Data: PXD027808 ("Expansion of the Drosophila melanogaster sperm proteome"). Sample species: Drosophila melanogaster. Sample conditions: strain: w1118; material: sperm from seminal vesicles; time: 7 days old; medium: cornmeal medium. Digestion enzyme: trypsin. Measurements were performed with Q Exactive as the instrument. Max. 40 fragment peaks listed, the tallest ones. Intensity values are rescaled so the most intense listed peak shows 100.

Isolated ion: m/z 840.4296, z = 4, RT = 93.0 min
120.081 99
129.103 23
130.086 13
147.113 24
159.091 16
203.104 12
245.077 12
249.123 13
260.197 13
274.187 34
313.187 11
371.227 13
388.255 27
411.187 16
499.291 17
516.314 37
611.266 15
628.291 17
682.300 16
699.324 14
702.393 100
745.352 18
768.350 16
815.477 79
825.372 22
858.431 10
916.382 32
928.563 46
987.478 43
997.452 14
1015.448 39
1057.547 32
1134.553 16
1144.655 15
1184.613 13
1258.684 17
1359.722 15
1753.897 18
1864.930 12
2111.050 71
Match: KQLDEMIEFITEQNNILDKPINDLDDVR
Conf.: fairly high, 90%
Also possible: none in contention
Chemical formula: C145H236N38O51S; Theoretical neutral mass: 3357.6762 Da; Bond coverage: 7 of 27; Taxon: Drosophila melanogaster; Precursor neutral mass: 3357.689 Da; Stretches of unproven order: K1-M6, I10-Q13, N14-D18, K19-D26, V27-R28
Peak assignments:
ion	m/z
y2	274.187
y10	1184.613
y15	1753.897
b6	745.352
b7	858.431
b8	987.478
b9	1134.553
y16-NH3	1864.930
b2-H2O(2+)	120.081
Likely co-fragmented peptide: QALDEAAC[Carbamidomethyl]GVFTNSEILWQQIK, 3+, precursor 841.08. Ions: y1 147.113, y2 260.197, b3 313.187, y3 388.255, y4 516.314, b6 628.291, b7 699.324, y5 702.393, y6 815.477, b9 916.382, y7 928.563, b10 1015.448, y11 1359.722